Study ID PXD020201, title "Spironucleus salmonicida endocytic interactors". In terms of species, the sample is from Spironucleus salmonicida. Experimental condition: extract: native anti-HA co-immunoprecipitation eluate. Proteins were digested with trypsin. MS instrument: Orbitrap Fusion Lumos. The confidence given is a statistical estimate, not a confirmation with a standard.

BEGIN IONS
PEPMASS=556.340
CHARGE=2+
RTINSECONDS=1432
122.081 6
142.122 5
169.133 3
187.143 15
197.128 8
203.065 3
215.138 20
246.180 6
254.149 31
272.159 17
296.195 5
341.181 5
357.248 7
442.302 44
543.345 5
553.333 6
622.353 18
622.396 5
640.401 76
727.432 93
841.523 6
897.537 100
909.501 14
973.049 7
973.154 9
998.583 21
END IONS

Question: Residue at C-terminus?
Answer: K = lysine.

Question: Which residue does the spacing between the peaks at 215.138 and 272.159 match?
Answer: The two peaks differ by 57.021; this matches glycine (G), residue mass 57.021.

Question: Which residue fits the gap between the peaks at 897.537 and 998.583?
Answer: Observed 101.046, residue mass 101.048, matched to threonine (T).

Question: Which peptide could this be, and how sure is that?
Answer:
  LTGLSPTPVVK (confident)

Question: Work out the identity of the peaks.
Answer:
- 187.143: a(2)
- 197.128: b(2)-H2O
- 215.138: b(2)
- 246.180: y(2)
- 254.149: b(3)-H2O
- 272.159: b(3)
- 296.195: int PVV
- 442.302: y(4)
- 543.345: y(5)
- 622.396: y(6)-H2O
- 640.401: y(6)
- 727.432: y(7)
- 897.537: y(9)
- 998.583: y(10)

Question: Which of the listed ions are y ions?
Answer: y2, y4, y5, y6, y7, y9 and y10.

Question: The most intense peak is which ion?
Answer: The signal at m/z 897.537 corresponds to y(9), namely the last 9 residues (GLSPTPVVK), charge 1+.